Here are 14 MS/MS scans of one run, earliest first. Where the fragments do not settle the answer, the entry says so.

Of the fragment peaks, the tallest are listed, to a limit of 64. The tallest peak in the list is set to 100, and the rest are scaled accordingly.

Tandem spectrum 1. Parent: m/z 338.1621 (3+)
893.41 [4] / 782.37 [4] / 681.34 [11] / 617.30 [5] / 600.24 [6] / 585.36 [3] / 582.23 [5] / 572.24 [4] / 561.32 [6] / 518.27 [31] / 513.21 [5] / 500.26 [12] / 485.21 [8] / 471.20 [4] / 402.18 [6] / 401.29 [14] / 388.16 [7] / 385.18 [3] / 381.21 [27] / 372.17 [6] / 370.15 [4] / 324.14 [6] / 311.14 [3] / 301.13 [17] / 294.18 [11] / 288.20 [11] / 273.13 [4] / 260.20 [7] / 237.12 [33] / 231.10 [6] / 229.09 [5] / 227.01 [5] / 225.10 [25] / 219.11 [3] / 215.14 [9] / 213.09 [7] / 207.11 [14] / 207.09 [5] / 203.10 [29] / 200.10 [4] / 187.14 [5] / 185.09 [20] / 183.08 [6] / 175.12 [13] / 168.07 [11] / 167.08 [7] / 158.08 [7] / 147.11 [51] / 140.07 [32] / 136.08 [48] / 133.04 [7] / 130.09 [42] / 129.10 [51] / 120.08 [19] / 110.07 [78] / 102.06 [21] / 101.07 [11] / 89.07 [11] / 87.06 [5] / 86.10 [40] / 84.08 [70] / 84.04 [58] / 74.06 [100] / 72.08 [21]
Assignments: 147.11: y1 +K; 74.06: y1++; 294.18: y2 +F; 381.21: y3 +S; 518.27: y4 +H; 681.34: y5 +Y; 782.37: y6 +T; 231.10: b2 +TE; 129.10: y1-H2O; 130.09: y1-NH3; 500.26: y4-H2O; 893.41: y7-H2O; 213.09: b2-H2O; 203.10: a2; 207.09: internal-HS-H2O; 225.10: internal-HS; 273.13: internal-YH-CO; 301.13: internal-YH; 370.15: internal-YHS-H2O; 372.17: internal-HSF; 388.16: internal-YHS; 402.18: internal-TYH; 84.04: immonium E-H2O; 84.08: immonium K-NH3; 102.06: immonium E; 110.07: immonium H; 120.08: immonium F; 136.08: immonium Y
ID: TETYHSFK
ID confidence: 0.99
Modifications: none; Precursor mass error: -1.7 ppm; Bond coverage: 6 of 7; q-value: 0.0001; Protein: Cofilin, actophorin, putative (G4LX89); Location: 46-53

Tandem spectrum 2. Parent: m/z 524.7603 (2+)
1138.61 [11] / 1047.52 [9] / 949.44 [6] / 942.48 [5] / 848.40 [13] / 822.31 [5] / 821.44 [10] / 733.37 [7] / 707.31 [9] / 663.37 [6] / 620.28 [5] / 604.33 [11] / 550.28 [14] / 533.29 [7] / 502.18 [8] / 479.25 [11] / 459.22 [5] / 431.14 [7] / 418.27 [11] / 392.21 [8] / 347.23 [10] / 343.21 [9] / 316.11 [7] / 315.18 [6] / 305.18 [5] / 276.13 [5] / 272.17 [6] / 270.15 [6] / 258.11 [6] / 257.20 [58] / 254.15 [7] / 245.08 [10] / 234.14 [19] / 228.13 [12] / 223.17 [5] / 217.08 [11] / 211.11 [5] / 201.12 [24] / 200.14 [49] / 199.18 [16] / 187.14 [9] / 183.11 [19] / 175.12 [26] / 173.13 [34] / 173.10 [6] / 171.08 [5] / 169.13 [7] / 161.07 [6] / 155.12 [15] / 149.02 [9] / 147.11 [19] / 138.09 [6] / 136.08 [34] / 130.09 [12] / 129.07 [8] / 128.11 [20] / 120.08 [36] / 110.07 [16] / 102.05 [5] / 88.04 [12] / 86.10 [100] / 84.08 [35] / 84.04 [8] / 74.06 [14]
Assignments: 147.11: y1 +K; 234.14: y2 +S; 347.23: y3 +L; 418.27: y4 +A; 533.29: y5 +D; 604.33: y6 +A; 733.37: y7 +E; 848.40: y8 +D; 949.44: y9 +T; 201.12: b2 +VT; 130.09: y1-NH3; 183.11: b2-H2O; 173.13: a2; 258.11: internal-ADA; 316.11: internal-DEA; 431.14: internal-DEAD; 74.06: immonium T; 84.04: immonium E-H2O; 84.08: immonium K-NH3; 86.10: immonium L/I; 88.04: immonium D; 102.05: immonium E
ID: VTDEADALSK
ID confidence: 0.99
Modifications: none; Precursor mass error: -2.3 ppm; Bond coverage: 9 of 9; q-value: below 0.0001
Apparently also in the isolation window: NLGTIASSGTK/2 at m/z 524.79, with 228.13: b2; 305.18: y3; 392.21: y4; 479.25: y5; 550.28: y6; 663.37: y7; 821.44: y9

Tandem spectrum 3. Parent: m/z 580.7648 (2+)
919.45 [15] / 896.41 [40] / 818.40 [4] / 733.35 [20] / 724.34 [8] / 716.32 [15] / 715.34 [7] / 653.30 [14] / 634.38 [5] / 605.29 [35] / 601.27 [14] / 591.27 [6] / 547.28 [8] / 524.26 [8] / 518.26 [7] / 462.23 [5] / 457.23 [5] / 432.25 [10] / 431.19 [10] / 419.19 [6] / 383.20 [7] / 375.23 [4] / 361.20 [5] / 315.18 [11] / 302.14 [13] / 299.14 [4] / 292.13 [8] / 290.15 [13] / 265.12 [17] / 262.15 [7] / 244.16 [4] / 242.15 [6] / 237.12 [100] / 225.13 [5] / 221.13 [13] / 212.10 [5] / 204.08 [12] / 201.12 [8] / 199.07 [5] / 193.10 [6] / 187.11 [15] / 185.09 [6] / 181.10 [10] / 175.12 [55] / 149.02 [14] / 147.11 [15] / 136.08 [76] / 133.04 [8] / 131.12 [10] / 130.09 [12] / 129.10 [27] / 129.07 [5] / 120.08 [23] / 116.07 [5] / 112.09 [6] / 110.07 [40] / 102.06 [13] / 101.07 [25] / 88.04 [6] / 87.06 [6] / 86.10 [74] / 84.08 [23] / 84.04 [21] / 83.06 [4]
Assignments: 175.12: y1 +R; 290.15: y2 +D; 419.19: y3 +E; 518.26: y4 +V; 605.29: y5 +S; 733.35: y6 +Q; 896.41: y7 +Y; 265.12: b2 +TY; 715.34: y6-H2O; 716.32: y6-NH3; 237.12: a2; 187.11: internal-SV; 292.13: internal-YQ; 84.04: immonium E-H2O; 88.04: immonium D; 101.07: immonium Q; 102.06: immonium E; 112.09: immonium R-NH3; 136.08: immonium Y
ID: TYYQSVEDR
ID confidence: 0.99
Modifications: none; Precursor mass error: +0.4 ppm; Bond coverage: 7 of 8; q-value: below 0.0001; Protein: Succinate dehydrogenase [ubiquinone] iron-sulfur subunit, mitochondrial (A0A5K4EI03); Location: 133-141

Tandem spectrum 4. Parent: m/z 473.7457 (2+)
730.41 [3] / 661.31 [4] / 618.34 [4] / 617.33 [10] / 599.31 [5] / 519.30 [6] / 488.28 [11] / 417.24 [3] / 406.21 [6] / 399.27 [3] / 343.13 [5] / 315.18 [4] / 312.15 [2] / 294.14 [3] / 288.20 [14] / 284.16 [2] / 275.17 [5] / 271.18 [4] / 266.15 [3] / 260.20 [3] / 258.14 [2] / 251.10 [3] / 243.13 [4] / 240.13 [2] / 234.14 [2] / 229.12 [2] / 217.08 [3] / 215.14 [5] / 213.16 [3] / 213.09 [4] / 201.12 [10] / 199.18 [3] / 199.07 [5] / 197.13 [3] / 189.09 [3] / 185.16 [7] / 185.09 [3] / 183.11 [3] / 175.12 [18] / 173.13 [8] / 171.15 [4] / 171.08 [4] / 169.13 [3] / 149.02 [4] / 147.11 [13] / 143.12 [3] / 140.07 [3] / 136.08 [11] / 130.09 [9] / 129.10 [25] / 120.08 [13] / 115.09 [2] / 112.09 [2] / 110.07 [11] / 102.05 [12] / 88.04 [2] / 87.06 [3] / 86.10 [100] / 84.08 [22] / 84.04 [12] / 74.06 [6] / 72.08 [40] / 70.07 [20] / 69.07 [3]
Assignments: 175.12: y1 +R; 288.20: y2 +I; 417.24: y3 +E; 488.28: y4 +A; 617.33: y5 +E; 730.41: y6 +I; 217.08: b2 +ES; 271.18: y2-NH3; 599.31: y5-H2O; 199.07: b2-H2O; 312.15: b3-H2O; 102.05: a1; 189.09: a2; 84.04: immonium E-H2O; 86.10: immonium L/I; 112.09: immonium R-NH3
ID: ESIEAEIR
ID confidence: 0.99
Modifications: none; Precursor mass error: +0.1 ppm; Bond coverage: 6 of 7; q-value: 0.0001; Protein: vesicle-fusing ATPase (G4M0P7); Location: 698-705

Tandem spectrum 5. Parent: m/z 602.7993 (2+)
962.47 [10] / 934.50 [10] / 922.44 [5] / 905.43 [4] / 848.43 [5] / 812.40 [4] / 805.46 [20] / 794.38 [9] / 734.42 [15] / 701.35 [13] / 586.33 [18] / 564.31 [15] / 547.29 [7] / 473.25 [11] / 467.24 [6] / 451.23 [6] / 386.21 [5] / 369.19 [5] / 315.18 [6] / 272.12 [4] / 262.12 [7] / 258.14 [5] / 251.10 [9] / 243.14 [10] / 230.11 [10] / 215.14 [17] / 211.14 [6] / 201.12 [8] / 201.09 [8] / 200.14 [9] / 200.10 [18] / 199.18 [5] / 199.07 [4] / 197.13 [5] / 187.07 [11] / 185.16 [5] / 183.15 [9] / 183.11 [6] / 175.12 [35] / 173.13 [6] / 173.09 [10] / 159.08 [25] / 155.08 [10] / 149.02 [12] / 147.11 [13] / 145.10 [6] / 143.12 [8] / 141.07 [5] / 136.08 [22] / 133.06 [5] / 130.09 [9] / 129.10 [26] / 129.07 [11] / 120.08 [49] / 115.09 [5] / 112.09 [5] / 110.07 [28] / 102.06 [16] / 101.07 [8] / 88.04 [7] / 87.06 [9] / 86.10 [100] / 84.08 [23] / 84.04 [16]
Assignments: 175.12: y1 +R; 386.21: y3 +PN; 473.25: y4 +S; 586.33: y5 +I; 701.35: y6 +D; 848.43: y7 +F; 962.47: y8 +N; 243.14: b2 +IE; 369.19: y3-NH3; 215.14: a2; 84.04: immonium E-H2O; 86.10: immonium L/I; 87.06: immonium N; 88.04: immonium D; 102.06: immonium E; 112.09: immonium R-NH3; 120.08: immonium F
ID: IENFDISPNR
ID confidence: 0.99
Modifications: none; Precursor mass error: -3.6 ppm; Bond coverage: 7 of 9; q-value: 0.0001

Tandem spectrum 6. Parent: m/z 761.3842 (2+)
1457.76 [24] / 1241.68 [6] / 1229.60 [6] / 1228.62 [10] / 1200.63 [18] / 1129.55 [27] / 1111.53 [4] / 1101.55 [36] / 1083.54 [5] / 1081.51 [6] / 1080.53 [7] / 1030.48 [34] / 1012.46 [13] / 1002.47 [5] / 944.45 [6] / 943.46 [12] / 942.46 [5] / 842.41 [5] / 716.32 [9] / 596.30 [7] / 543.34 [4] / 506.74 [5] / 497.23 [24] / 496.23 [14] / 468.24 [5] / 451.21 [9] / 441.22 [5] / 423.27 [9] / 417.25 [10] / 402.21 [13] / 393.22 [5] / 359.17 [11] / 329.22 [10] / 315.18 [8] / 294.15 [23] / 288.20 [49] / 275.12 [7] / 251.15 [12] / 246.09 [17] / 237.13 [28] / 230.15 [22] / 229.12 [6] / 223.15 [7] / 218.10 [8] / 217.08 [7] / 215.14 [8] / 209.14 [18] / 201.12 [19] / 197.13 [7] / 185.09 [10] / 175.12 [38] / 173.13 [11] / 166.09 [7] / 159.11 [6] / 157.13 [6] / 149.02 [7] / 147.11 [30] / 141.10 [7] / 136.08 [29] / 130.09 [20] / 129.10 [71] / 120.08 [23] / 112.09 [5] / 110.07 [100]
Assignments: 147.11: y1 +K; 294.15: y2 +M(ox); 393.22: y3 +V; 217.08: b2 +TD; 716.32: b6; 943.46: b8 +IN; 1030.48: b9 +S; 1129.55: b10 +V; 1228.62: b11 +V; 129.10: y1-H2O; 130.09: y1-NH3; 230.15: y2-CH4SO; 329.22: y3-CH4SO; 1241.68: y11-CH4SO; 1012.46: b9-H2O; 506.74: b9-H2O++; 1111.53: b10-H2O; 1101.55: a10; 1200.63: a11; 112.09: immonium R-NH3
ID: TDLDRDINSVVM(ox)K
ID confidence: 0.99
Modifications: oxidation on M12; Precursor mass error: +2.2 ppm; Bond coverage: 7 of 12; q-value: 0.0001; Protein: Retinol dehydrogenase 12 (A0A3Q0KVF6); Location: 241-253

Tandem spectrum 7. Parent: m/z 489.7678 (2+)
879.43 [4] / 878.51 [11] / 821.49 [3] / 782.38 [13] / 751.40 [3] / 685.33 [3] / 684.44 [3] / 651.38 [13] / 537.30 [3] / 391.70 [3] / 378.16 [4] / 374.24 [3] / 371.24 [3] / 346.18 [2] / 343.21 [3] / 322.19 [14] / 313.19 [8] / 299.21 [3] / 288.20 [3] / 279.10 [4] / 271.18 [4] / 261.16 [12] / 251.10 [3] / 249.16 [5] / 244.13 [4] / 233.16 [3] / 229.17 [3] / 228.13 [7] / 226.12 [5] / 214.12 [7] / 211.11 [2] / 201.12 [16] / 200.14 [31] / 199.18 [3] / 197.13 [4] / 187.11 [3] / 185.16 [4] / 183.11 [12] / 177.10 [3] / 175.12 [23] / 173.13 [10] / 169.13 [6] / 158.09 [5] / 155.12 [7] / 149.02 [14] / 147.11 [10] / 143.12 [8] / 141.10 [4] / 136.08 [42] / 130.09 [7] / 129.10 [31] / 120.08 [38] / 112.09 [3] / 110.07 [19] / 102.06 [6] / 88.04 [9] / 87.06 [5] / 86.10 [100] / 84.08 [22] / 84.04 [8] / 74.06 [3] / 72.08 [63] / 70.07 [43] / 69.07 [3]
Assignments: 147.11: y1 +K; 261.16: y2 +N; 374.24: y3 +I; 537.30: y4 +Y; 751.40: y6 +VD; 228.13: b2 +NL; 129.10: y1-H2O; 130.09: y1-NH3; 244.13: y2-NH3; 211.11: b2-NH3; 87.06: a1; 200.14: a2; 299.21: a3; 251.10: internal-DY-CO; 279.10: internal-DY; 378.16: internal-VDY; 72.08: immonium V; 84.08: immonium K-NH3; 86.10: immonium L/I; 88.04: immonium D; 136.08: immonium Y
ID: NLVDYINK
ID confidence: 0.99
Modifications: none; Precursor mass error: +2.9 ppm; Bond coverage: 5 of 7; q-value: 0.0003
Apparently also in the isolation window: VGGIYTVIR/2 at m/z 489.29, with 175.12: y1; 214.12: b3; 288.20: y2; 651.38: y5; 821.49: y7; 878.51: y8

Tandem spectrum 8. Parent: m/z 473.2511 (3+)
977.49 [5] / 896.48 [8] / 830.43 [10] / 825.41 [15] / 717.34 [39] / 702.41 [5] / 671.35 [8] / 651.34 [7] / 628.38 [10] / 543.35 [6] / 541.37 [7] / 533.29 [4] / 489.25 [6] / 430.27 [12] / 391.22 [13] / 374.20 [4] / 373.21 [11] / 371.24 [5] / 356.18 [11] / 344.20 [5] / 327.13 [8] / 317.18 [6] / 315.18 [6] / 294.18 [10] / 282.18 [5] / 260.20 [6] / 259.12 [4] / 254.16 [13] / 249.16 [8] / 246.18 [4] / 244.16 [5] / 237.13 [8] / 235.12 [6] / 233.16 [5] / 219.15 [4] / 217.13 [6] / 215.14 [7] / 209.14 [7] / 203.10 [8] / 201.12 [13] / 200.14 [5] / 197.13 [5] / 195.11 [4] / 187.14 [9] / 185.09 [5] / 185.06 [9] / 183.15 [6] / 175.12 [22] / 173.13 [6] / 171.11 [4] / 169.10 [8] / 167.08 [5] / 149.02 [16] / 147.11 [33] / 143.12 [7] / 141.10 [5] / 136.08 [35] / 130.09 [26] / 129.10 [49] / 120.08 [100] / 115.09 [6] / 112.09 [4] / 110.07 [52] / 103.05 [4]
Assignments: 147.11: y1 +K; 294.18: y2 +F; 254.16: b2 +RP; 391.22: b3 +H; 717.34: b6 +PND; 830.43: b7 +I; 977.49: b8 +F; 489.25: b8++; 129.10: y1-H2O; 130.09: y1-NH3; 237.13: b2-NH3; 373.21: b3-H2O; 374.20: b3-NH3; 235.12: internal-PH; 327.13: internal-PND; 110.07: immonium H; 112.09: immonium R-NH3; 120.08: immonium F
ID: RPHPNDIFFFK
ID confidence: 0.99
Modifications: none; Precursor mass error: +0.9 ppm; Bond coverage: 7 of 10; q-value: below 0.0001; Protein: 28S ribosomal protein S30, mitochondrial (G4M1K4); Location: 572-582

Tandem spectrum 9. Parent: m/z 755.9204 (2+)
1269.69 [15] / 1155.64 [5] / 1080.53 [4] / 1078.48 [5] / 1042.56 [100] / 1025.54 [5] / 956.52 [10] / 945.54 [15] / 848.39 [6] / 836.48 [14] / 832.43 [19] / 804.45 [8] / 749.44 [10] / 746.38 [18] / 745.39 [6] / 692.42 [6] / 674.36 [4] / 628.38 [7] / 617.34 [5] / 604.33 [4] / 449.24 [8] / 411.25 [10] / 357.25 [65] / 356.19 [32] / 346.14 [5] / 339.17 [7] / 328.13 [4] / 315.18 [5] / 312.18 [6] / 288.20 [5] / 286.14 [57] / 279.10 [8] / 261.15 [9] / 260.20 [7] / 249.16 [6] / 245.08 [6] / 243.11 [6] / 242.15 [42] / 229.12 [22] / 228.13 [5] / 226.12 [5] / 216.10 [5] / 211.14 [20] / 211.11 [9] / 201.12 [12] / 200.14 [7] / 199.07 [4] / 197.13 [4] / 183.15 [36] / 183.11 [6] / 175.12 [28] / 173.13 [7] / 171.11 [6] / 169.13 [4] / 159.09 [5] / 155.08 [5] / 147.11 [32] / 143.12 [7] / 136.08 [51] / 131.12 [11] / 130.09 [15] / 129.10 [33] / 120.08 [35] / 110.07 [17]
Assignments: 175.12: y1 +R; 288.20: y2 +I; 674.36: y6; 745.39: y7 +A; 832.43: y8 +S; 1042.56: y10 +PI; 1155.64: y11 +L; 1269.69: y12 +N; 242.15: b2 +LQ; 356.19: b3 +N; 1025.54: y10-NH3; 339.17: b3-NH3
ID: LQNLPISANASNIR
ID confidence: 0.99
Modifications: none; Precursor mass error: -0.1 ppm; Bond coverage: 8 of 13; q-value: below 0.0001; Protein: Rna-binding protein 12 (Sh3/ww domain anchor protein in the nucleus) (Swan), putative (G4LZ44); Location: 7-20

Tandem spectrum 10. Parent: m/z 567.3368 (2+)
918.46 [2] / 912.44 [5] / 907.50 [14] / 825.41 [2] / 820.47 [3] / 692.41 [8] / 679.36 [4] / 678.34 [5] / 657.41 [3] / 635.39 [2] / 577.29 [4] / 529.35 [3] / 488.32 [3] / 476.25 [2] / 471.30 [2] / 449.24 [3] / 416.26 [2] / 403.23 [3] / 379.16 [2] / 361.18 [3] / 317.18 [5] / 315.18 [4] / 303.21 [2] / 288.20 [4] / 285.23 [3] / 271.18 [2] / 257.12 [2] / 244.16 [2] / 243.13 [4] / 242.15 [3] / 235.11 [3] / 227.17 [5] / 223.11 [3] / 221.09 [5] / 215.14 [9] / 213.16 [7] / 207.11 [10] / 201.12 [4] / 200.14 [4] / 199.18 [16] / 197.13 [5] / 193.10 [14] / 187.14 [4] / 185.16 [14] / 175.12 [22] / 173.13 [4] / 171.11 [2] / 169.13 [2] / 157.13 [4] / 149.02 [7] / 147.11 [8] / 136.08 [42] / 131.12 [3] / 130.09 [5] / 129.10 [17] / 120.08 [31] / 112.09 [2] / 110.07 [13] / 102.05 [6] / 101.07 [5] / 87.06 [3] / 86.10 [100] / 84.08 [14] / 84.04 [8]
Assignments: 175.12: y1 +R; 416.26: y3 +LQ; 529.35: y4 +I; 657.41: y5 +Q; 820.47: y6 +Y; 907.50: y7 +S; 227.17: b2 +LL; 199.18: a2; 173.13: internal-LS-CO; 201.12: internal-LS; 242.15: internal-QI; 379.16: internal-SYQ; 84.04: immonium Q-NH3; 86.10: immonium L/I; 101.07: immonium Q; 112.09: immonium R-NH3; 136.08: immonium Y
ID: LLSYQILQR
ID confidence: 0.95
Runners-up: LLSYQIQLR (0.05)
Modifications: none; Precursor mass error: -1.2 ppm; Bond coverage: 6 of 8; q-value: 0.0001; Protein: TIP120 domain-containing protein (A0A5K4FDT4); Location: 1397-1405
Apparently also in the isolation window: GYSFTTTAER/2 at m/z 566.77, with 221.09: b2; 577.29: y5; 678.34: y6; 825.41: y7; 912.44: y8

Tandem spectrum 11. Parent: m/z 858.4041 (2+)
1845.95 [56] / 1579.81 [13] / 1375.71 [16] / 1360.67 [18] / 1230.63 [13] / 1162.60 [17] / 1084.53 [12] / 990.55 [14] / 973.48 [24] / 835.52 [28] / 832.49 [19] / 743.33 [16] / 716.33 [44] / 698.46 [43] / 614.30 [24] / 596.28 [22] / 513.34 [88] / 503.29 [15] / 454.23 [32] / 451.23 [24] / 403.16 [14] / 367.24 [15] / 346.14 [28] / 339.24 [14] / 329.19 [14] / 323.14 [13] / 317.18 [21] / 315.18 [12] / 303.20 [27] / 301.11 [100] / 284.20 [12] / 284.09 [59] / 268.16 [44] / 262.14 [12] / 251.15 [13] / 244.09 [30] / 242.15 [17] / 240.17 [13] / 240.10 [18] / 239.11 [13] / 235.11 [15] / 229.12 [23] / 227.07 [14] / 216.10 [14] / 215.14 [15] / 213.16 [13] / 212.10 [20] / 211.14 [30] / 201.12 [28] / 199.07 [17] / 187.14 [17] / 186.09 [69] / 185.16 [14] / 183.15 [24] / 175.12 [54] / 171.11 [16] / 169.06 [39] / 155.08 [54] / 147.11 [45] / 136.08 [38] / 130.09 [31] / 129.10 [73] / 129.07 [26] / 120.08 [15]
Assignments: 147.11: y1 +K; 262.14: y2 +D; 973.48: y8; 323.14: b3 +(pyro)-QPN; 451.23: b4 +K; 614.30: b5 +Y; 743.33: b6 +E; 129.10: y1-H2O; 130.09: y1-NH3; 596.28: b5-H2O; 136.08: immonium Y
ID: (pyro)-QPNKYEPNWNSLDK
ID confidence: 0.90
Modifications: cyclisation to pyroglutamate on the N-terminus; Precursor mass error: -0.8 ppm; Bond coverage: 6 of 13; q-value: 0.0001; Protein: alpha-L-fucosidase (A0A3Q0KP50); Location: 30-43

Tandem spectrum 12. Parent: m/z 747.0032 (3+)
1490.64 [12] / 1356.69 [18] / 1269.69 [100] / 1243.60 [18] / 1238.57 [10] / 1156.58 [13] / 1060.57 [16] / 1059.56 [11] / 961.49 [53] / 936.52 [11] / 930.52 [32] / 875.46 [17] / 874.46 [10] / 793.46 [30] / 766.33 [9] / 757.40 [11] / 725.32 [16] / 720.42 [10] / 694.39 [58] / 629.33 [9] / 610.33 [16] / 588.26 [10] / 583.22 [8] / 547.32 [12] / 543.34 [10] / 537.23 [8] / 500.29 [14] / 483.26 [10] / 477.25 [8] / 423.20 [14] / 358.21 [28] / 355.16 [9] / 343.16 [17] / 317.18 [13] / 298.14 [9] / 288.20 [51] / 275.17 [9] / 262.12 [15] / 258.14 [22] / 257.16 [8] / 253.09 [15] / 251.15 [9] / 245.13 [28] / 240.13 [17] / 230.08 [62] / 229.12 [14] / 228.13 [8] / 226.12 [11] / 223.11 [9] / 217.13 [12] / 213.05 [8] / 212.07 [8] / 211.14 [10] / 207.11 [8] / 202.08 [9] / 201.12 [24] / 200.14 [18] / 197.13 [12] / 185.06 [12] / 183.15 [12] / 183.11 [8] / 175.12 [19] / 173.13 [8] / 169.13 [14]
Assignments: 275.17: y2 +QK; 537.23: y4 +M(ox)D; 230.08: b2 +DN; 343.16: b3 +L; 257.16: y2-H2O; 258.14: y2-NH3; 588.26: y5-CH4SO; 1238.57: y11-CH4SO; 212.07: b2-H2O; 213.05: b2-NH3; 202.08: a2
ID: DNLASALHDAEEALHDM(ox)DQK
ID confidence: 0.60
Runners-up: something unlisted (0.40)
Apparently also in the isolation window: EKDKPFLLPIEHVFTITGR/3 at m/z 747.42, with 175.12: y1; 547.32: y5; 694.39: y6; 793.46: y7; 930.52: y8; 1059.56: y9; 1269.69: y11

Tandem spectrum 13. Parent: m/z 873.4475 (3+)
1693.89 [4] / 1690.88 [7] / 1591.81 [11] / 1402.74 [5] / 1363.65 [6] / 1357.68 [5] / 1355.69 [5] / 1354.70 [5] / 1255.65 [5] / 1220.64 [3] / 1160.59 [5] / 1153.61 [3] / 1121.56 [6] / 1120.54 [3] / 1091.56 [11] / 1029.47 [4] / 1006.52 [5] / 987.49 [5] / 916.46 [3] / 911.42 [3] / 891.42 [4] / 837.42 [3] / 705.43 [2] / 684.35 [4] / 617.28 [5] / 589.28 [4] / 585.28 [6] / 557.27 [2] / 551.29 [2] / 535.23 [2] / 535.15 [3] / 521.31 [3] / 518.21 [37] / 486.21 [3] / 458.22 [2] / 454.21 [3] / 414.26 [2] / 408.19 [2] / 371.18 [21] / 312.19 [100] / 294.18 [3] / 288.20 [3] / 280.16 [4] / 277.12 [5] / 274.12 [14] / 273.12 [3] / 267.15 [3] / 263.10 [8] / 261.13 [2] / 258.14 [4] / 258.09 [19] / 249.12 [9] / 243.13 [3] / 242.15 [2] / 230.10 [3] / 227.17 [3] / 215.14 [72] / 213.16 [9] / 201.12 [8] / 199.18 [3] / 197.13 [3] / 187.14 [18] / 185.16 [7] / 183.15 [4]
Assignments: 312.19: y3 +PPV; 215.14: b2 +TL; 1591.81: b15; 1690.88: b16 +V; 294.18: y3-H2O; 197.13: b2-H2O; 837.42: b16-NH3++; 187.14: a2; 199.18: internal-LL-CO; 227.17: internal-LL; 230.10: internal-PC(cam)-CO; 258.09: internal-PC(cam); 258.14: internal-LGS; 261.13: internal-IM(ox); 274.12: internal-C(cam)I; 371.18: internal-PC(cam)I; 486.21: internal-HNAY; 518.21: internal-PC(cam)IM(ox); 617.28: internal-PC(cam)IM(ox)V
ID: TLLGSVSSYVVHNAYVPC(cam)IM(ox)VPPV
ID confidence: 0.60
Runners-up: something unlisted (0.40)

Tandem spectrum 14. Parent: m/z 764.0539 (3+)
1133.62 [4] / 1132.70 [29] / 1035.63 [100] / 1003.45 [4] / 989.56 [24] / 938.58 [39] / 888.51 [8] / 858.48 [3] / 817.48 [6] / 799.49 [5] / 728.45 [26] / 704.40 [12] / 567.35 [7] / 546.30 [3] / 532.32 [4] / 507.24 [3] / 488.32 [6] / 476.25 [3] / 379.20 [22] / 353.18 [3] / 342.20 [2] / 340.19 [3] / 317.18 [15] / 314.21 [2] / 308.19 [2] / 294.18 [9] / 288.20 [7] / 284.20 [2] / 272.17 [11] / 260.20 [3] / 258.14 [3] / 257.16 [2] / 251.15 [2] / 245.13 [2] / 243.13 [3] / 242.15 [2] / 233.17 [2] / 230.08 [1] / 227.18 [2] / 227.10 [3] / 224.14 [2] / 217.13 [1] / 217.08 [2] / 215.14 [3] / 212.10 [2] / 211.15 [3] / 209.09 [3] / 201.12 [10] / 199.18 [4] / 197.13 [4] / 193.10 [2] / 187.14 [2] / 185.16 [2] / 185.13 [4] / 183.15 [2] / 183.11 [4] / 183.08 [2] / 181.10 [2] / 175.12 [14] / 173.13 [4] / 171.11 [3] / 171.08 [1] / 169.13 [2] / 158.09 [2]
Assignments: 175.12: y1 +R; 488.32: y4 +LIS; 704.40: y6 +TD; 817.48: y7 +L; 888.51: y8 +A; 989.56: y9 +T; 185.13: b2 +AL; 158.09: y1-NH3; 245.13: y2-NH3
ID: ALSDEDKENWITALTDLISR
ID confidence: 0.90
Modifications: none; Precursor mass error: -3.9 ppm; Bond coverage: 7 of 19; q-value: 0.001; Protein: Putative oxysterol-binding protein 1 (G4VD90); Location: 80-99

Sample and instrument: This sample is of Schistosoma mansoni origin. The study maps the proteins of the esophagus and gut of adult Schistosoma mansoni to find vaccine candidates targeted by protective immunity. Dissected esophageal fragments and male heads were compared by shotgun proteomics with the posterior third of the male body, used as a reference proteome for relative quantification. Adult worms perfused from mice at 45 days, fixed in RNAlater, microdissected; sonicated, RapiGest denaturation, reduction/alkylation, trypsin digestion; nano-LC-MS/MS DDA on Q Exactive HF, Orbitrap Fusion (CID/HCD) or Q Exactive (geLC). Sample details: material: male head; time: adult, 45 days after mouse infection; sex: male. The sample was digested using trypsin.